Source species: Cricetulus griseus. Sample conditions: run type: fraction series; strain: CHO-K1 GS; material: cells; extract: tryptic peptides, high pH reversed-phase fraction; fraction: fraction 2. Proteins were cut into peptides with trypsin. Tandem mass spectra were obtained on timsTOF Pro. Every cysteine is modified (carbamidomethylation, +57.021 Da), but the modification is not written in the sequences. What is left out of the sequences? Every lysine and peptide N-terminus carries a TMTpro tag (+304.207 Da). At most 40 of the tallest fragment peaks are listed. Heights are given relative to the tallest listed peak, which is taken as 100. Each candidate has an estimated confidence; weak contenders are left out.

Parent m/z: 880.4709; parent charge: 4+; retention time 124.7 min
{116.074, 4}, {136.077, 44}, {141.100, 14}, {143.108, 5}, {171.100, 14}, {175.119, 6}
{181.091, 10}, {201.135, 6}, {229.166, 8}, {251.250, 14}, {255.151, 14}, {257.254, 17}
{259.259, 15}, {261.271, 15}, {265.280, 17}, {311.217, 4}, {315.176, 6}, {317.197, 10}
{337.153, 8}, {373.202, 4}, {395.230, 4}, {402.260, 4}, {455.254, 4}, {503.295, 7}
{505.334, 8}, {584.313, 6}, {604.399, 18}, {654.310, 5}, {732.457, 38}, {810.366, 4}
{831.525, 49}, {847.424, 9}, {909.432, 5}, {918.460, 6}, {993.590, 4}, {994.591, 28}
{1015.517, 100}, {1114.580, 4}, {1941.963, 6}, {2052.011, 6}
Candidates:
- TVVQVYPTSVAQPQGLEESSVPASQETGLGR 90%
Calculated mass: 3517.8225 Da | Matched intensity: 61% | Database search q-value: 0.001 | Precursor neutral mass: 3517.854 Da
Fragment ions: [(175.119, "y1"), (503.295, "y5"), (847.424, "y8"), (918.460, "y9"), (1015.517, "y10"), (1114.580, "y11"), (1941.963, "y19"), (505.334, "b2"), (604.399, "b3"), (732.457, "b4"), (831.525, "b5"), (994.591, "b6"), (2052.011, "y20-H2O"), (654.310, "internal PQGLEE"), (136.077, "immonium Y")]